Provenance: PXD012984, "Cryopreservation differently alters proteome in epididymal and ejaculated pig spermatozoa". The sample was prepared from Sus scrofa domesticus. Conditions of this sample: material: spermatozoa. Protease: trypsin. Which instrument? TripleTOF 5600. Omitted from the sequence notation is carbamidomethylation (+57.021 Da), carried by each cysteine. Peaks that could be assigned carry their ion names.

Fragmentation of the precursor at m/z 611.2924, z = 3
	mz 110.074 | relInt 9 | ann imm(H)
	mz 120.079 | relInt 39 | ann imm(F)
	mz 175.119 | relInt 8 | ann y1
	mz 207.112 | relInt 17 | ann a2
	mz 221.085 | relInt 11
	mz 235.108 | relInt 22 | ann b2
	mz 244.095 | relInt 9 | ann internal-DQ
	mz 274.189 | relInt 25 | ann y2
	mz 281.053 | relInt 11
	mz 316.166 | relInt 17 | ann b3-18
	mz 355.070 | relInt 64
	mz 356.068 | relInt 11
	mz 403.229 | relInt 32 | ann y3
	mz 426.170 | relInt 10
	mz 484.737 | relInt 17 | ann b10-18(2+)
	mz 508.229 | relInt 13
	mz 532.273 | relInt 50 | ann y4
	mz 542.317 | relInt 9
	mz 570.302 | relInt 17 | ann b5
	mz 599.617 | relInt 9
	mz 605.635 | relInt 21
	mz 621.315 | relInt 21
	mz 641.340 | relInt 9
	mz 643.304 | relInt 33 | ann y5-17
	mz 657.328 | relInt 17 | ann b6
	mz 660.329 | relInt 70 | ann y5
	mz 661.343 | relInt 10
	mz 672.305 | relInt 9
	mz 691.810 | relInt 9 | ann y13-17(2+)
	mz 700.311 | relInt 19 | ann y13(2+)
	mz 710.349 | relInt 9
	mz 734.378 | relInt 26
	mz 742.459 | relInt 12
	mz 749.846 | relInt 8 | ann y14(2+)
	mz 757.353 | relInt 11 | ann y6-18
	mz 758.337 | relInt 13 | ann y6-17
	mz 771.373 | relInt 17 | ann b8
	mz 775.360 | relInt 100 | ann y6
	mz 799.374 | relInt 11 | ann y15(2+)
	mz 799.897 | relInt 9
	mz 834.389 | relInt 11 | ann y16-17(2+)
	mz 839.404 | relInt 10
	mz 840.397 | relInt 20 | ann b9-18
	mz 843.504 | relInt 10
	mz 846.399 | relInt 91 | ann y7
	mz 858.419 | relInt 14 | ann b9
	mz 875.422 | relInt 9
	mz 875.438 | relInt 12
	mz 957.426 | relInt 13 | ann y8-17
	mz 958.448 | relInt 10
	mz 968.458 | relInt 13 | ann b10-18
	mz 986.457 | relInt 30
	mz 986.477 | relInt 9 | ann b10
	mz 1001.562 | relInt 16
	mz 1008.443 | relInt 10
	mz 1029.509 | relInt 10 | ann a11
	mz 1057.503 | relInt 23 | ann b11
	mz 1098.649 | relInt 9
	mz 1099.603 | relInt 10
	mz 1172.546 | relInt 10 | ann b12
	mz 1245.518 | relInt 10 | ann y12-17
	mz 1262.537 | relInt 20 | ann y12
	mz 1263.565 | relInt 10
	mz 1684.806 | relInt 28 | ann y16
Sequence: FSVVHSGGSQADQEEVR - 99%
Formula: C76H118N24O29
Precursor error: +3.1 ppm
Share of listed intensity explained: 68%
Protein match: Lipocalin 12 (A0A4X1SD83)
Organism: Sus scrofa
Neutral mass: 1830.855 Da